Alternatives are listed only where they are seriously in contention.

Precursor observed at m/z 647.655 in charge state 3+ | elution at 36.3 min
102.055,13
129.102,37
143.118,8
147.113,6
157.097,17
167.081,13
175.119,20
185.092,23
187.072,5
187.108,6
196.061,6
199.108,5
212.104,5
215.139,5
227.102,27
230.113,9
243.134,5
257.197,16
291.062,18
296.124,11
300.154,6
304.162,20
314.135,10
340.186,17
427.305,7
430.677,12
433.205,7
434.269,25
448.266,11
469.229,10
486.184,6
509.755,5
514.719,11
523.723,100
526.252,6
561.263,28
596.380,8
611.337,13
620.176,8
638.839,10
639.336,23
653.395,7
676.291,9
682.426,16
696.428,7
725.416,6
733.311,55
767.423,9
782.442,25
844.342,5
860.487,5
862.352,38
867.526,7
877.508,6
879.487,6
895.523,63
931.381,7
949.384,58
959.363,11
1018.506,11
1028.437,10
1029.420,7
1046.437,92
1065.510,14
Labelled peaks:
- 175.119: y1 +R
- 304.162: y2 +E
- 433.205: y3 +E
- 561.263: y4 +Q
- 676.291: y5 +D
- 733.311: y6 +G
- 862.352: y7 +E
- 949.384: y8 +S
- 1046.437: y9 +P
- 523.723: y9²⁺
- 257.197: b2 +KK
- 129.102: b2²⁺
- 596.380: b5 +PEI
- 725.416: b6 +E
- 782.442: b7 +G
- 895.523: b8 +L
- 448.266: b8²⁺
- 844.342: y7-H2O
- 931.381: y8-H2O
- 1028.437: y9-H2O
- 1029.420: y9-NH3
- 514.719: y9-H2O²⁺
- 877.508: b8-H2O
- 867.526: a8
- 157.097: int PS-CO
- 167.081: int PS-H2O
- 185.092: int PS
- 187.072: int EG
- 199.108: int PE-CO
- 215.139: int EI-CO
- 227.102: int PE
- 243.134: int EI
- 296.124: int PSE-H2O
- 300.154: int IEG
- 314.135: int PSE
- 340.186: int PEI
- 469.229: int PEIE
- 486.184: int PSEGD
- 526.252: int PEIEG
- 639.336: int PEIEGL
- 102.055: immonium E
Rank 1: KKPEIEGLPSEGDQEER [confident, 99%]
Modifications: none | Chemical formula: C81H133N23O32 | Explained intensity: 79% | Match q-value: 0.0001 | Taxon: Mus musculus

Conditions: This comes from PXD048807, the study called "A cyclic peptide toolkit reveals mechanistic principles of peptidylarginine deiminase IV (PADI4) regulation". The specimen is from Mus musculus. Sample details: strain: E14 mouse embryonic stem cells; material: cell lysate; genotype: stable expression of human PADI4; extract: cyclic peptide pull-down. The digest was prepared with trypsin. Fragmentation by HCD; spectra measured on Q Exactive.